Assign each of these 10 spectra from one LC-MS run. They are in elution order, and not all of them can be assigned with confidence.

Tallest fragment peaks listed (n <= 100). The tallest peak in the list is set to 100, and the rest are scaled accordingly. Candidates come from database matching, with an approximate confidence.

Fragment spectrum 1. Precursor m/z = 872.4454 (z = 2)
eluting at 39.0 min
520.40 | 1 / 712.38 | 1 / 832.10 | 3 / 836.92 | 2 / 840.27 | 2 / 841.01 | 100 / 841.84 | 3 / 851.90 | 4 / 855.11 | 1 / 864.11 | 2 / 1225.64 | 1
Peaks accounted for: 520.40 (y3 +GSK(+229.16)); 712.38 (b4)
Potential peptides: {"(+229.16)-PEQQMM(+15.99)YAGSK(+229.16)": "30%", "(+229.16)-PEQQM(+15.99)MYAGSK(+229.16)": "25%", "another sequence or form": "45%"}

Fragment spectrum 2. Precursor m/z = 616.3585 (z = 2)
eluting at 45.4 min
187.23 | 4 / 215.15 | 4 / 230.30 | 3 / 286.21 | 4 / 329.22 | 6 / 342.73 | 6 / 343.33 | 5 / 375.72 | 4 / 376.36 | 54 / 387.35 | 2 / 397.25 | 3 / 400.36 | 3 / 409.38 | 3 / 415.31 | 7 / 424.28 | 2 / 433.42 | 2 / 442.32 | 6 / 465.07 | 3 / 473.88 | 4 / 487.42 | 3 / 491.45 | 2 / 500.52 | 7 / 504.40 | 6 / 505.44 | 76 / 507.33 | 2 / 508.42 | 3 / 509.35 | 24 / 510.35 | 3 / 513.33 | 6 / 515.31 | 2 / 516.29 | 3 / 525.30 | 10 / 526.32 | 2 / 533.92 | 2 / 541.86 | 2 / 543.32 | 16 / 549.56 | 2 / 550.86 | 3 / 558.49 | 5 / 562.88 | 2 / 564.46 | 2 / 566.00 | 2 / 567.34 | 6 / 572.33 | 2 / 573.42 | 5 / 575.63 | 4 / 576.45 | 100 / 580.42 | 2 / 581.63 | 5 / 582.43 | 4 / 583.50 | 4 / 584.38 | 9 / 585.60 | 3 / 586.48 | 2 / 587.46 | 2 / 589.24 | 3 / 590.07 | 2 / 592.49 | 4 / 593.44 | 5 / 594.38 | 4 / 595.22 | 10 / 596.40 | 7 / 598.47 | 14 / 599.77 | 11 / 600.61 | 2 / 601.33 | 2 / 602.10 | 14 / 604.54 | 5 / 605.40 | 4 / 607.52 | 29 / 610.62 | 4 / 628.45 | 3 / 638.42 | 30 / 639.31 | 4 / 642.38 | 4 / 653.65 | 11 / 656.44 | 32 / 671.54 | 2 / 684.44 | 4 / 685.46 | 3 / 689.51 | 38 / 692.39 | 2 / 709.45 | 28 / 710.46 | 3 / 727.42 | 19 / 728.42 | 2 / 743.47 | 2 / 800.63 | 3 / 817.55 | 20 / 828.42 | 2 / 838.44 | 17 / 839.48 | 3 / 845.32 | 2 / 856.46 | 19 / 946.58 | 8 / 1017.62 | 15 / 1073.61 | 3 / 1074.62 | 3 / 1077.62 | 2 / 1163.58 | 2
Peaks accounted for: 376.36 (y1 +K(+229.16)); 505.44 (y2 +E); 576.45 (y3 +A); 689.51 (y4 +L); 817.55 (y5 +Q); 946.58 (y6 +E); 1017.62 (y7 +A); 509.35 (y7++); 215.15 (b2 +TI); 286.21 (b3 +A); 415.31 (b4 +E); 543.32 (b5 +Q); 656.44 (b6 +L); 727.42 (b7 +A); 856.46 (b8 +E); 487.42 (y2-H2O); 558.49 (y3-H2O); 671.54 (y4-H2O); 397.25 (b4-H2O); 525.30 (b5-H2O); 638.42 (b6-H2O); 709.45 (b7-H2O); 838.44 (b8-H2O); 187.23 (a2); 628.45 (a6); 607.52 (parent-H2O++); 728.42 (b7 13C)
Potential peptides: {"TIAEQLAEK(+229.16)": "99%"}
Residues the ladder does not order: T1-I2

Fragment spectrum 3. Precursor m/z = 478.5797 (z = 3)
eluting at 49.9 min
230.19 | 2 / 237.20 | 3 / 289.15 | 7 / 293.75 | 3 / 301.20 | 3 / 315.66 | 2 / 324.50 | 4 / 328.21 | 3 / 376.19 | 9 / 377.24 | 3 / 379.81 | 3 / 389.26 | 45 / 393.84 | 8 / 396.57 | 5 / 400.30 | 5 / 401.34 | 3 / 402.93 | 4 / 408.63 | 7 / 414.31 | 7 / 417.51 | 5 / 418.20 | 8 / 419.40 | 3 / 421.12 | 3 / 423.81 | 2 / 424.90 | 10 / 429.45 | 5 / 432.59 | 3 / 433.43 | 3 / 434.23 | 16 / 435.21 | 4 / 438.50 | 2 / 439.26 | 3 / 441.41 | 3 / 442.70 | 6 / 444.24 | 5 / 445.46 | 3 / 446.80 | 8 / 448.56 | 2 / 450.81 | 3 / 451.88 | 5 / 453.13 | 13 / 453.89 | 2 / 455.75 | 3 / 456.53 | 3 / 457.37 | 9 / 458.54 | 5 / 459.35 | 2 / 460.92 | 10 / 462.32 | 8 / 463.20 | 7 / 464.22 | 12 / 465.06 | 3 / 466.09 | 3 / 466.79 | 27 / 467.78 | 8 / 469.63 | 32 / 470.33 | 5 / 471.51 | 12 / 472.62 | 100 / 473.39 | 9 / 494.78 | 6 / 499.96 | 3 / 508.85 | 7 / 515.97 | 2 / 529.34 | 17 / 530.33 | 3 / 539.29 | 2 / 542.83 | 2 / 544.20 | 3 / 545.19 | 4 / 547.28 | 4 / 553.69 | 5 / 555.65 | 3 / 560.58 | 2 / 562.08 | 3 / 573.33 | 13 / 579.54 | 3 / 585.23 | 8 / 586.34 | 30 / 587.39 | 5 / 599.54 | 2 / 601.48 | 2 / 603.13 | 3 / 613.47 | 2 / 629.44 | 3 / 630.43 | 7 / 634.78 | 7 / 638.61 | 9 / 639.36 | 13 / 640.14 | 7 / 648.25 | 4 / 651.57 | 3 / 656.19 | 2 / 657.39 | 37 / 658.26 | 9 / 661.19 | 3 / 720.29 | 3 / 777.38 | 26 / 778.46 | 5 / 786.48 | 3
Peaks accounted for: none made
Potential peptides: none found

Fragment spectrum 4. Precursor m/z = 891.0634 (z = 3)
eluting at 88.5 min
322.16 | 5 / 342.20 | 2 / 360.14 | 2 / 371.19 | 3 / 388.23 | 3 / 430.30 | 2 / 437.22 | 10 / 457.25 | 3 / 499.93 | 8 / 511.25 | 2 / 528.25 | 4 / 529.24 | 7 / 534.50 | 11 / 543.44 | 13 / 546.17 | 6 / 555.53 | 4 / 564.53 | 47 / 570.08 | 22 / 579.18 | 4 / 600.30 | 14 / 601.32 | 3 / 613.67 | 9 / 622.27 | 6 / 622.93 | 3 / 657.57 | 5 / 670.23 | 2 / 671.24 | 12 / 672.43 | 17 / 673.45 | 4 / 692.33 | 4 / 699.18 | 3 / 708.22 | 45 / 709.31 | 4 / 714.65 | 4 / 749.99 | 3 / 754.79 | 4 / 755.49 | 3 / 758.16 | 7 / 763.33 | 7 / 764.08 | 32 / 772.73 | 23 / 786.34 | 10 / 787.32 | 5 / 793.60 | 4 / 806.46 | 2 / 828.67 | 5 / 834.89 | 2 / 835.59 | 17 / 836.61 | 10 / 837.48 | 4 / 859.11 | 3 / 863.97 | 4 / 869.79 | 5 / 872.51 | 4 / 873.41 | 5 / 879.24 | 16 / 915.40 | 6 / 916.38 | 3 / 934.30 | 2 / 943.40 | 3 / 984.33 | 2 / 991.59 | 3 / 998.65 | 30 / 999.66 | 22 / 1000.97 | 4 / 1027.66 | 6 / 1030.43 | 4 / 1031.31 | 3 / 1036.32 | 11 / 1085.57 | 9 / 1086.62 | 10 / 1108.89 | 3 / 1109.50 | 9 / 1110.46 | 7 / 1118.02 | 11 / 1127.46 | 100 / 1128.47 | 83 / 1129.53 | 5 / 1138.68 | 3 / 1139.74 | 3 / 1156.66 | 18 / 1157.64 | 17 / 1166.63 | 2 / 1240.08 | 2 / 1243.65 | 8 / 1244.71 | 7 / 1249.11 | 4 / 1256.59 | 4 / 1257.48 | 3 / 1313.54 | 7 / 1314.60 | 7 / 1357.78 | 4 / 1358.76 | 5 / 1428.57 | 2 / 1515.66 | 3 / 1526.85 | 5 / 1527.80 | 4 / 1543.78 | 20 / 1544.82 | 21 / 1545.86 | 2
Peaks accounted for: 322.16 (y2 +M(+15.99)R); 437.22 (y3 +D); 600.30 (y4 +Y); 671.24 (y5 +A); 786.34 (y6 +D); 915.40 (y7 +E); 1030.43 (y8 +D); 1127.46 (y9 +P); 564.53 (y9++); 1256.59 (y10 +E); 1313.54 (y11 +G); 1428.57 (y12 +N(+0.98)); 1515.66 (y13 +S); 430.30 (b2 +(+229.16)-TV); 543.44 (b3 +I); 672.43 (b4 +E); 835.59 (b5 +Y); 998.65 (b6 +Y); 1085.57 (b7 +S); 1156.66 (b8 +A); 1243.65 (b9 +S); 1358.76 (b10 +N(+0.98)); 708.22 (b11++ +G); 1544.82 (b12 +E); 772.73 (b12++); 879.24 (b14++ +PD); 1036.32 (b17++ +EDA); 1118.02 (b18++ +Y); 1249.11 (b20++ +DM(+15.99)); 1138.68 (b8-H2O); 764.08 (b12-H2O++); 601.32 (y4 13C); 673.45 (b4 13C); 787.32 (y6 13C); 836.61 (b5 13C); 916.38 (y7 13C); 999.66 (b6 13C); 1031.31 (y8 13C); 1128.47 (y9 13C); 1139.74 (b8-H2O 13C); 1244.71 (b9 13C); 1257.48 (y10 13C); 1314.60 (y11 13C); 1545.86 (b12 13C)
Potential peptides: {"(+229.16)-TVIEYYSASN(+0.98)GEPDEDAYDM(+15.99)R": "90%"}
Residues the ladder does not order: T1-V2

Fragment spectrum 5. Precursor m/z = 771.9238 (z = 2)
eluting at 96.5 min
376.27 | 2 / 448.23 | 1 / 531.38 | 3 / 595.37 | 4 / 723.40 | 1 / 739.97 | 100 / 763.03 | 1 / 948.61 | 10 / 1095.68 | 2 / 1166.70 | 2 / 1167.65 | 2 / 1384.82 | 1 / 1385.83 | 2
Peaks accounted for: 376.27 (y1 +K(+229.16)); 948.61 (y6); 1095.68 (y7 +F); 1166.70 (y8 +A); 448.23 (b2 +(+229.16)-M(+15.99)A); 595.37 (b3 +F); 1167.65 (b8)
Potential peptides: {"(+229.16)-M(+15.99)AFPQFAEK(+229.16)": "90%"}
Residues the ladder does not order: P4-E8

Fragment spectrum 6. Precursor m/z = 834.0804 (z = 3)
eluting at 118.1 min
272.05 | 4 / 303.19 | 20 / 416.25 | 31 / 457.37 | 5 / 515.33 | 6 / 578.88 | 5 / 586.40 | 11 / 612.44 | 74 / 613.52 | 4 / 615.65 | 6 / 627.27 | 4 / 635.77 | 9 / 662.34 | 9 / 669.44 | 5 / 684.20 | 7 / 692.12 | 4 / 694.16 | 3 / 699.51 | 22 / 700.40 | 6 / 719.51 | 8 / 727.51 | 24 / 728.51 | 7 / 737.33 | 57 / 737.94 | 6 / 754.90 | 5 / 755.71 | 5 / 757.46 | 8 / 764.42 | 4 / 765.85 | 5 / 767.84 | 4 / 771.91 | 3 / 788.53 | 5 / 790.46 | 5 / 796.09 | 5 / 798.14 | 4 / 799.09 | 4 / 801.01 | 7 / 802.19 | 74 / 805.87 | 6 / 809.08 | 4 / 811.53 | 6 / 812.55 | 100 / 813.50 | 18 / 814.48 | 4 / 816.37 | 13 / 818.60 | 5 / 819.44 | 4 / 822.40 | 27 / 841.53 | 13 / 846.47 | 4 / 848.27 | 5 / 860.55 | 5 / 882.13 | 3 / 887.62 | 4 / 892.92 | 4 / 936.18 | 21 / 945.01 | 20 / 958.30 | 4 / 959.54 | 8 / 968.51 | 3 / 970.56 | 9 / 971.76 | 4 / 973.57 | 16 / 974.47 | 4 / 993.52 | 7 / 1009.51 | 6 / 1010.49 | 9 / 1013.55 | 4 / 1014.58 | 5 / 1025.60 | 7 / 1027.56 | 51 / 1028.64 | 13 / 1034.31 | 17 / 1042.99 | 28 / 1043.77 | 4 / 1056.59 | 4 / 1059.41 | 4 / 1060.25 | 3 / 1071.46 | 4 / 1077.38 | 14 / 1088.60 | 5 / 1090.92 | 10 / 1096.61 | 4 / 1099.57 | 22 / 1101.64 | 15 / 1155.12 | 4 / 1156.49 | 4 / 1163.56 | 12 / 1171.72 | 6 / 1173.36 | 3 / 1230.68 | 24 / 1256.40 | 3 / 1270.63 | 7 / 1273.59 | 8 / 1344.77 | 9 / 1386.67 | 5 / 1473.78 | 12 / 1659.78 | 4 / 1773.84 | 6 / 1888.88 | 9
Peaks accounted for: 303.19 (y2 +QR); 416.25 (y3 +L); 515.33 (y4 +V); 612.44 (y5 +P); 727.51 (y6 +D); 841.53 (y7 +N); 970.56 (y8 +E); 1027.56 (y9 +G); 578.88 (y10++ +E); 1270.63 (y11 +N); 635.77 (y11++); 457.37 (b2 +(+229.16)-NI); 586.40 (b3 +E); 699.51 (b4 +L); 812.55 (b5 +I); 1101.64 (b7 +C(+57.02)Q(+0.98)); 1230.68 (b8 +E); 1344.77 (b9 +N); 1473.78 (b10 +E); 737.33 (b10++); 1659.78 (b12 +GE); 1773.84 (b13 +N); 887.62 (b13++); 1888.88 (b14 +D); 945.01 (b14++); 993.52 (b15++ +P); 1042.99 (b16++ +V); 1099.57 (b17++ +L); 1163.56 (b18++ +Q); 1009.51 (y9-H2O); 1010.49 (y9-NH3); 1013.55 (y17-H2O++); 936.18 (b14-H2O++); 1034.31 (b16-H2O++); 613.52 (y5 13C); 813.50 (b5 13C); 1028.64 (y9 13C)
Potential peptides: {"(+229.16)-NIELIC(+57.02)Q(+0.98)ENEGENDPVLQR": "45%", "(+229.16)-N(+0.98)IELIC(+57.02)QENEGENDPVLQR": "30%", "another sequence or form": "25%"}

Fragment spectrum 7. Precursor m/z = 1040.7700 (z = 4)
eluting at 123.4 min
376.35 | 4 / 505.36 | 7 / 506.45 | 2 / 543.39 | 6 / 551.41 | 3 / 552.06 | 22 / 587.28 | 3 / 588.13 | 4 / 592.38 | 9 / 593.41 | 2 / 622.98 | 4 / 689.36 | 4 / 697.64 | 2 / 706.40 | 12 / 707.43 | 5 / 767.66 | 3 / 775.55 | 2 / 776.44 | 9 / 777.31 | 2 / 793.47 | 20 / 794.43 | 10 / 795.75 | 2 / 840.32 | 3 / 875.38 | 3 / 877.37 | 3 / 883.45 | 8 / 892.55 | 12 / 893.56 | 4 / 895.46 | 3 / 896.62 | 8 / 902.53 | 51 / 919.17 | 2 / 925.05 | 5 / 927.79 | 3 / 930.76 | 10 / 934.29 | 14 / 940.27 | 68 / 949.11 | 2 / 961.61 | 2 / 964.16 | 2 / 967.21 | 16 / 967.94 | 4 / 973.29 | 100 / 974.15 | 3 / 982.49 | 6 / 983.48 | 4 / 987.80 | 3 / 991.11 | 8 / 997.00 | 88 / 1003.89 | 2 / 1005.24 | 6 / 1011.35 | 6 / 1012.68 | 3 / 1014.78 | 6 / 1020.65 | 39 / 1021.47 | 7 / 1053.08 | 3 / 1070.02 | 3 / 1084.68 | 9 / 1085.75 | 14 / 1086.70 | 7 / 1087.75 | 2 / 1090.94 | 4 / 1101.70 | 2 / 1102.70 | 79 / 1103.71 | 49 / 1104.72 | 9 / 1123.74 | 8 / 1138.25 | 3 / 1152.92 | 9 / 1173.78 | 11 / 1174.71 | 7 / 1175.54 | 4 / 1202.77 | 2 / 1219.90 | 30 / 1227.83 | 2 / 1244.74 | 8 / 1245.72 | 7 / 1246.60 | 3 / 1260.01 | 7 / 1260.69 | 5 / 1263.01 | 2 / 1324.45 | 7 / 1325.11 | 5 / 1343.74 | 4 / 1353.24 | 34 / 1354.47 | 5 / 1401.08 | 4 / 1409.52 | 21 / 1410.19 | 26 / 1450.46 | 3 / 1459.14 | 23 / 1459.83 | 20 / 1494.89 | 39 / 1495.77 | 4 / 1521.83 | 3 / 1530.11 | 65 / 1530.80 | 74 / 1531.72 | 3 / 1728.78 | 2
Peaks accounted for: 505.36 (y2 +EK(+229.16)); 592.38 (y3 +S); 706.40 (y4 +N); 793.47 (y5 +S); 892.55 (y6 +V); 1102.70 (y8 +PI); 552.06 (y8++); 1173.78 (y9 +A); 1244.74 (y10 +A); 622.98 (y10++); 895.46 (b7); 982.49 (b8 +S); 1138.25 (b20++); 1409.52 (b25++); 1459.14 (b26++ +V); 1530.11 (b28++ +AA); 775.55 (y5-H2O); 1084.68 (y8-H2O); 1085.75 (y8-NH3); 776.44 (b6-H2O or y5-NH3); 506.45 (y2 13C); 593.41 (y3 13C); 893.56 (y6 13C); 983.48 (b8 13C); 1086.70 (y8-NH3 13C); 1103.71 (y8 13C); 1245.72 (y10 13C)
Potential peptides: {"(+229.16)-SSDTSSTSPLNSSASQEELHQDEGLVAAPIVSNSEK(+229.16)": "99%"}
Residues the ladder does not order: S1-T7, P9-H20, Q21-L25, P29-I30, E35-K36

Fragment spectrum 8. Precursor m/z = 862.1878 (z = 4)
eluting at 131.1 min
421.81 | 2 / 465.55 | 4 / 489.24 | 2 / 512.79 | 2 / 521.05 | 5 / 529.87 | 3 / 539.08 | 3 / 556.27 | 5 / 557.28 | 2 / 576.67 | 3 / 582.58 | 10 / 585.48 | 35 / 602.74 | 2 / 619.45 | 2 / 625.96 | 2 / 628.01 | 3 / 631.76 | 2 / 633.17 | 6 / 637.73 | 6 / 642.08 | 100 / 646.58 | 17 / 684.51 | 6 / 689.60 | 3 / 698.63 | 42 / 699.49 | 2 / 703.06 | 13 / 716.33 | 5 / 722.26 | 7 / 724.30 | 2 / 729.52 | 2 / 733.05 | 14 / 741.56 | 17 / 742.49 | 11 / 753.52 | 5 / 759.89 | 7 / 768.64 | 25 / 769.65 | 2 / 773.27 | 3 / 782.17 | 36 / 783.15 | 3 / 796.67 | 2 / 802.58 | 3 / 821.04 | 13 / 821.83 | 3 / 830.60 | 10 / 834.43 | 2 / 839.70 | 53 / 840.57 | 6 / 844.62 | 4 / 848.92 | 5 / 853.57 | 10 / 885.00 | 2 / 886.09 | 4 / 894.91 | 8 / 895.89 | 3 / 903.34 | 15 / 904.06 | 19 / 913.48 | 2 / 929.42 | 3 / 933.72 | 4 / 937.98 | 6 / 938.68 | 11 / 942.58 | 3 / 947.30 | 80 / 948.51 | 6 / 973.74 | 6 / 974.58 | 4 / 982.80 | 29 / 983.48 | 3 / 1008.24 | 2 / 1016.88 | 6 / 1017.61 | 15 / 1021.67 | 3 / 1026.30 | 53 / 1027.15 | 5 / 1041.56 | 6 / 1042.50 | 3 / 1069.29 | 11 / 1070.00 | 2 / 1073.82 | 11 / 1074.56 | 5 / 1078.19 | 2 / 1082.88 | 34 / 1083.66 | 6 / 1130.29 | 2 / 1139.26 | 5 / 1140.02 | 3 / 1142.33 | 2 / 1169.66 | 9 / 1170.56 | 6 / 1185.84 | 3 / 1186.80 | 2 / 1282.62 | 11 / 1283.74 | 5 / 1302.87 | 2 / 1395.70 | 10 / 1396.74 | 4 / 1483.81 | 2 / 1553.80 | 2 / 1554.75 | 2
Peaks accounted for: 929.42 (y6); 582.58 (y8++ +SF); 646.58 (y9++ +Q); 703.06 (y10++ +L); 782.17 (y12++ +GT); 839.70 (y13++ +D); 903.34 (y14++ +Q); 947.30 (y15++ +S); 982.80 (y16++ +A); 1026.30 (y17++ +S); 1082.88 (y18++ +L); 1139.26 (y19++ +I); 556.27 (b2 +(+229.16)-YY); 913.48 (b6); 1041.56 (b7 +Q); 1169.66 (b8 +Q); 1282.62 (b9 +I); 1395.70 (b10 +L); 698.63 (b10++); 1553.80 (b12 +SA); 821.04 (b13++ +S); 942.58 (b15++ +QD); 1021.67 (b17++ +GT); 1078.19 (b18++ +L); 830.60 (y13-H2O++); 1073.82 (y18-H2O++); 1069.29 (b18-H2O++); 585.48 (a3 or b8++); 642.08 (y3 or b9++); 741.56 (y4 or b4); 894.91 (y14-NH3++ or y14-H2O++); 557.28 (b2 13C); 1042.50 (b7 13C); 1170.56 (b8 13C); 1283.74 (b9 13C); 1396.74 (b10 13C); 1554.75 (b12 13C)
Potential peptides: {"(+229.16)-YYGQN(+0.98)GQQILSASQDGTLQSFSTVHEK(+229.16)": "75%", "(+229.16)-YYGQ(+0.98)NGQQILSASQDGTLQSFSTVHEK(+229.16)": "20%"}

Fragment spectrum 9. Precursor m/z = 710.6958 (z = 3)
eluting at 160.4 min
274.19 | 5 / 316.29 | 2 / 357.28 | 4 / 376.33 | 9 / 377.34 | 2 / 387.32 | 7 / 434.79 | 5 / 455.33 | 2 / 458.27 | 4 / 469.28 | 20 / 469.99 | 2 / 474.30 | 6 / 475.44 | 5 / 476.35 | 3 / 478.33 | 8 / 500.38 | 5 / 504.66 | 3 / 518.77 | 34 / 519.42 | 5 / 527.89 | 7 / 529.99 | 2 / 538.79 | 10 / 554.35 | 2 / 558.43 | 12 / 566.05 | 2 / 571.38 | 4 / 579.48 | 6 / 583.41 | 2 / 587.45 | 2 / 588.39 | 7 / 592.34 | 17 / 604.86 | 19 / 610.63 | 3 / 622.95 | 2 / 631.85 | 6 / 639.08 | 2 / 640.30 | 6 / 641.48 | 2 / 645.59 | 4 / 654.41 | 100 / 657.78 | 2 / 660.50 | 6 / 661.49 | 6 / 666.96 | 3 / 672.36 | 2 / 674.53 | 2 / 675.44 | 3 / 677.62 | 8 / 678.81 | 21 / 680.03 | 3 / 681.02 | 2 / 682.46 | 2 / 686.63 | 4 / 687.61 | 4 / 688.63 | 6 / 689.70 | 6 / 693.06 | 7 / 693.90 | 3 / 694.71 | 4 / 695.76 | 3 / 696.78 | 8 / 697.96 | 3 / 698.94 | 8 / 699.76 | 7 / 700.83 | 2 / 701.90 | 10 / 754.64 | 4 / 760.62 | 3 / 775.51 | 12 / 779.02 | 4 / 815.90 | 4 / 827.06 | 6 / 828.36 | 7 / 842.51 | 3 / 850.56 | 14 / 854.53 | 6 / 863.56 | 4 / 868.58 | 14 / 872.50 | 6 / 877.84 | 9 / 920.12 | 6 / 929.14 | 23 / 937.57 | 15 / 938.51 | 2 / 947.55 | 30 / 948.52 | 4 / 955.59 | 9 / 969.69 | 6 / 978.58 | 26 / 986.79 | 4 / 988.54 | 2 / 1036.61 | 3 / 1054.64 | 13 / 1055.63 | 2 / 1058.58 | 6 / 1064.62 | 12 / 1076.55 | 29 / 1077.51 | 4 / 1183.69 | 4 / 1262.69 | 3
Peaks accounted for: 274.19 (y2 +VR); 387.32 (y3 +L); 500.38 (y4 +L); 660.50 (y5 +C(+57.02)); 775.51 (y6 +D); 947.55 (y8 +N(+0.98)G); 474.30 (y8++); 1076.55 (y9 +E); 538.79 (y9++); 588.39 (y10++ +V); 1262.69 (y11 +S); 631.85 (y11++); 558.43 (b3 +(+229.16)-SLQ); 868.58 (b5 +FY); 955.59 (b6 +S); 1054.64 (b7 +V); 1183.69 (b8 +E); 592.34 (b8++); 678.81 (b10++ +N(+0.98)G); 929.14 (b14++); 978.58 (b15++ +V); 850.56 (b5-H2O); 937.57 (b6-H2O); 1036.61 (b7-H2O); 938.51 (b6-H2O 13C); 948.52 (y8 13C); 1055.63 (b7 13C); 1077.51 (y9 13C)
Potential peptides: {"(+229.16)-SLQFYSVEN(+0.98)GDC(+57.02)LLVR": "90%"}
Residues the ladder does not order: S1-Q3, F4-Y5, N9-G10

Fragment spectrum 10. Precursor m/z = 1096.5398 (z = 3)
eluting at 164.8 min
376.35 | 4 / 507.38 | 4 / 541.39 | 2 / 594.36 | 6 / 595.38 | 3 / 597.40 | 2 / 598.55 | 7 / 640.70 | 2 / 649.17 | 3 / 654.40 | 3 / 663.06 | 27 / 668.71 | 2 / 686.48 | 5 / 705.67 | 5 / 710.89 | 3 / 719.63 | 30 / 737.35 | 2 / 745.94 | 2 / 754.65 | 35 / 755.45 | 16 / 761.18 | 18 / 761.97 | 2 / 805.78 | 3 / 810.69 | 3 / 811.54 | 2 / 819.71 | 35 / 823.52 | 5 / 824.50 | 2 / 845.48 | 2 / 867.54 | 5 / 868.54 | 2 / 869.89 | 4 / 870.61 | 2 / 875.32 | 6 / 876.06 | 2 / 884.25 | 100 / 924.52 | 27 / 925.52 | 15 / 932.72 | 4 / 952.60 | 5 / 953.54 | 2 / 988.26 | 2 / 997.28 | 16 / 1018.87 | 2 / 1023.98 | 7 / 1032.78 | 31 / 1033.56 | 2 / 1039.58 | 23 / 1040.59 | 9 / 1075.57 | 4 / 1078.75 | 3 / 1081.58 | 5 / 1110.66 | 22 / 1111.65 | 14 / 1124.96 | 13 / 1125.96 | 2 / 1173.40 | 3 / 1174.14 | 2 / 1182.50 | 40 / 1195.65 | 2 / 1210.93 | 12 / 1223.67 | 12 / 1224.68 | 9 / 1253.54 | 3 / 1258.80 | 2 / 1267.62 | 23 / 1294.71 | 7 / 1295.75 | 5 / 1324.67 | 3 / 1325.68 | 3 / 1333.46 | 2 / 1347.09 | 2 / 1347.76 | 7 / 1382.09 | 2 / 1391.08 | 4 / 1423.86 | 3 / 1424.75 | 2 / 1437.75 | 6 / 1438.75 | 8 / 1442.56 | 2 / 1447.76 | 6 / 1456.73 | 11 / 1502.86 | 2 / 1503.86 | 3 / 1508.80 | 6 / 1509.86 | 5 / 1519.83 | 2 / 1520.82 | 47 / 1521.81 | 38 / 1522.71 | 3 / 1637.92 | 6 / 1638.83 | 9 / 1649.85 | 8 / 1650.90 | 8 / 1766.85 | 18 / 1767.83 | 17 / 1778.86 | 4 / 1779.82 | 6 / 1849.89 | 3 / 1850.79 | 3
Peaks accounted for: 376.35 (y1 +K(+229.16)); 507.38 (y2 +M); 594.36 (y3 +S); 867.54 (y5 +LC(+57.02)); 924.52 (y6 +G); 1039.58 (y7 +D); 1110.66 (y8 +A); 1223.67 (y9 +L); 1294.71 (y10 +A); 1423.86 (y11 +E); 1520.82 (y12 +P); 761.18 (y12++); 1649.85 (y13 +E); 1778.86 (y14 +E); 1849.89 (y15 +A); 686.48 (b4); 823.52 (b5 +H); 952.60 (b6 +E); 1081.58 (b7 +E); 1438.75 (b10 +N(+0.98)EL); 719.63 (b10++); 1638.83 (b12 +AE); 819.71 (b12++); 884.25 (b13++ +E); 997.28 (b15++ +PE); 1032.78 (b16++ +A); 1124.96 (b18++ +LA); 1182.50 (b19++ +D); 1210.93 (b20++ +G); 1267.62 (b21++ +L); 1347.76 (b22++ +C(+57.02)); 1456.73 (b24++ or y24-H2O++); 595.38 (y3 13C); 824.50 (b5 13C); 868.54 (y5 13C); 953.54 (b6 13C); 1040.59 (y7 13C); 1111.65 (y8 13C); 1224.68 (y9 13C); 1295.75 (y10 13C); 1424.75 (y11 13C); 1521.81 (y12 13C); 1650.90 (y13 13C); 1779.82 (y14 13C); 1850.79 (y15 13C)
Potential peptides: {"(+229.16)-QLSQHEEN(+0.98)ELAEEPEALADGLC(+57.02)SMK(+229.16)": "80%", "(+229.16)-QLSQHEENELAEEPEALADGLC(+57.02)SMK(+229.16) selected as M+1": "5%"}

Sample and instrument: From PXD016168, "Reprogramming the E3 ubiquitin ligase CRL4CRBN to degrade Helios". The biological material was derived from Homo sapiens. Sample details: run type: fraction series; strain: Jurkat; material: cells; health: T-cell acute lymphoblastic leukemia cell line; time: 4 hours; tmt channels: vehicle (DMSO) x3, ALV1 1 µM, ALV2 1 µM; fraction: 10. Digestion enzyme: trypsin. Spectra were recorded on Orbitrap Fusion Lumos using CID fragmentation. MS2 resolution: low (0.5 m/z tolerance).